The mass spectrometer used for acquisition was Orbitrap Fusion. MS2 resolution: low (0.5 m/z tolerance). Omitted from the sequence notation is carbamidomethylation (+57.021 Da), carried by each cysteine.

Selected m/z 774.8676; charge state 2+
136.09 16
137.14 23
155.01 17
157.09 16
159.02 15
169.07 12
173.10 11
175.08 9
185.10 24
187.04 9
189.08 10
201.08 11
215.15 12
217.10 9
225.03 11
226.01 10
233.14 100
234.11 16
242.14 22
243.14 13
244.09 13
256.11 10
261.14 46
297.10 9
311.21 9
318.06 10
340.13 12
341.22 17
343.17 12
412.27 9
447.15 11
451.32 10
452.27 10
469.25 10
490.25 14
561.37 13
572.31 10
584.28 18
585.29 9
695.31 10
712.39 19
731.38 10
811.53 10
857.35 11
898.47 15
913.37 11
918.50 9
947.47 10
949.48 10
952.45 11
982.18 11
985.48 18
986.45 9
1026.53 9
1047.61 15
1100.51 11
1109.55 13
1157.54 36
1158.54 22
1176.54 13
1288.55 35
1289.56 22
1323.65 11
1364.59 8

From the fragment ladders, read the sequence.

Given a precursor m/z of 774.8676 and a charge of 2+, the neutral mass equals 1547.721 Da.

Starting from water plus a proton (19.018), the y series reads from the C-terminus:
y? 155.01: +135.99 = an unresolved gap
y? 341.22: +186.21 = W
y? 469.25: +128.03 = K/Q
y? 584.28: +115.03 = D
y? 712.39: +128.11 = K/Q
y? 811.53: +99.14 = V
y? 898.47: +86.94 = S
y? 985.48: +87.01 = S
y? 1100.51: +115.03 = D
y? 1157.54: +57.03 = G
y? 1288.55: +131.01 = M
From the end of the y ladder to the whole peptide (MH+): 260.18 = a mass that would fit E + M, or F + L/I, or L/I + M(+15.99), or P + Y

Combined: [gap 260.18]MGDSSV(K/Q)D(K/Q)W[gap 135.99]. These steps give only the mass of each gap.

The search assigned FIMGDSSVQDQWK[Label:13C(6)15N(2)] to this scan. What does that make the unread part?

- FI: calculated 260.152, observed 260.18
- K[Label:13C(6)15N(2)]: calculated 136.109, observed 135.99
Total: 1547.717 Da calculated, 1547.721 Da from the precursor.

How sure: near certain, 99%
Annotated peaks: 137.14 = y1-H2O | 155.01 = y1 | 159.02 = imm(W) | 233.14 = a2 | 261.14 = b2 | 341.22 = y2 | 451.32 = y3-H2O | 469.25 = y3 | 584.28 = y4 | 585.29 = y4 13C | 695.31 = y5-NH3 | 712.39 = y5 | 811.53 = y6 | 898.47 = y7 | 947.47 = b9-H2O | 985.48 = y8 | 986.45 = y8 13C | 1100.51 = y9 | 1157.54 = y10 | 1158.54 = y10 13C | 1288.55 = y11 | 1289.56 = y11 13C